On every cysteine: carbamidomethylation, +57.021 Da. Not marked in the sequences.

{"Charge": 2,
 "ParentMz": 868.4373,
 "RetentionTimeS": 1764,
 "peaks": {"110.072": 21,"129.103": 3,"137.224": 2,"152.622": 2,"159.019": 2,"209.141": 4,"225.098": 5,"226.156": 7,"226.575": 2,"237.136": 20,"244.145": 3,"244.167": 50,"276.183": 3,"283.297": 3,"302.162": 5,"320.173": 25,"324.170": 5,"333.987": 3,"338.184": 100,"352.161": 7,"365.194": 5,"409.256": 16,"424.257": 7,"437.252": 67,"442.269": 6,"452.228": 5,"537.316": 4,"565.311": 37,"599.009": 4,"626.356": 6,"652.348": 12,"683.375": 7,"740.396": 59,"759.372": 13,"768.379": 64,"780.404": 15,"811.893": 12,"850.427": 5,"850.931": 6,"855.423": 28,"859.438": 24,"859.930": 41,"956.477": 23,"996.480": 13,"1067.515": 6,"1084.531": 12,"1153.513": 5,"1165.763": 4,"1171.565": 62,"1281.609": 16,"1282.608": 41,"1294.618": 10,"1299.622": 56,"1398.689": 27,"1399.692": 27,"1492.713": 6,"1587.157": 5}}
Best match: LSHVQSQTN(deam)GGPSPTPK
Posterior probability: 0.99
Mods: deamidation on N9 | Elemental formula: C73H118N22O27 | Calculated mass: 1734.8537 Da | Precursor mass error: +3.7 ppm | Stretches of unproven order: P12-S13, P14-T15, P16-K17
Ion assignments:
m/z 110.072: immonium H
m/z 129.103: y1-18
m/z 209.141: int. HV-28
m/z 225.098: int. SH
m/z 226.156: y2-18
m/z 237.136: int. HV
m/z 244.167: y2
m/z 320.173: b3-18
m/z 324.170: int. SHV
m/z 338.184: b3
m/z 365.194: int. HVQ
m/z 409.256: a4
m/z 424.257: y4-18
m/z 437.252: b4
m/z 442.269: y4
m/z 452.228: int. SHVQ
m/z 537.316: a5
m/z 565.311: b5
m/z 626.356: y6
m/z 652.348: b6
m/z 683.375: y7
m/z 740.396: y8
m/z 759.372: y15-18^2
m/z 768.379: y15^2
m/z 780.404: b7
m/z 811.893: y16^2
m/z 855.423: y9
m/z 859.438: prec-18^2
m/z 859.930: prec-17^2
m/z 956.477: y10
m/z 996.480: b9
m/z 1067.515: y11-17
m/z 1084.531: y11
m/z 1171.565: y12
m/z 1281.609: y13-18
m/z 1282.608: y13-17
m/z 1294.618: b13
m/z 1299.622: y13
m/z 1398.689: y14
m/z 1399.692: y14 13C
m/z 1492.713: b15

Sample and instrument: Sample from Homo sapiens. Enzyme: trypsin. Frag. method: HCD.